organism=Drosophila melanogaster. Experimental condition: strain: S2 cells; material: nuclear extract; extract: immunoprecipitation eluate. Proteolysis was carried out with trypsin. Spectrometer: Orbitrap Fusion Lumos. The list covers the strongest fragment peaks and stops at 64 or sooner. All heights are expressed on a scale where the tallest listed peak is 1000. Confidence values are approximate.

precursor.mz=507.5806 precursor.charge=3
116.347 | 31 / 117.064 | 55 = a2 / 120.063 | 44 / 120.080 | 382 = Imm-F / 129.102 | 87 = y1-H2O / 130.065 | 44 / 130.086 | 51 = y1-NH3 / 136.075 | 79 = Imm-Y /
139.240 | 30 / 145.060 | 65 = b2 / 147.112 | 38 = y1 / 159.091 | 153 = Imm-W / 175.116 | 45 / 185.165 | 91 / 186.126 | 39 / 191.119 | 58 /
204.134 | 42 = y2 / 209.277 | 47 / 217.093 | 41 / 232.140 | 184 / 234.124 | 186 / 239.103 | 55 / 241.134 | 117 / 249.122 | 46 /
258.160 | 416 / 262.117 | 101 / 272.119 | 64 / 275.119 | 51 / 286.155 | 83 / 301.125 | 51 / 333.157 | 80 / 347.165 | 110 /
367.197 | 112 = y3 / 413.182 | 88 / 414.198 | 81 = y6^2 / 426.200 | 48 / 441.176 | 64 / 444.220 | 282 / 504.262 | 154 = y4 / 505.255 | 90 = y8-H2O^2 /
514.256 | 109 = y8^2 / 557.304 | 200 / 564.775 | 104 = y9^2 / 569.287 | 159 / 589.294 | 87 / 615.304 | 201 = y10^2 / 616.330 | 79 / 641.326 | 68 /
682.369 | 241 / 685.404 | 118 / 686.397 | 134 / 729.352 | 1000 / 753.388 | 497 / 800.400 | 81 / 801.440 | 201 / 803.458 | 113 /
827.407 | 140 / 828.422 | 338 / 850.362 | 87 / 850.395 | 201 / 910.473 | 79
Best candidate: SGFTTSIWHHYGK (confident, 99%)
Monoisotopic mass: 1519.7208 Da; Error: -0.6 ppm; Backbone bonds with an ion: 9 of 12; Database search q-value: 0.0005; Species: Drosophila melanogaster; Order taken from the database: S1-G2, S6-I7, W8-H9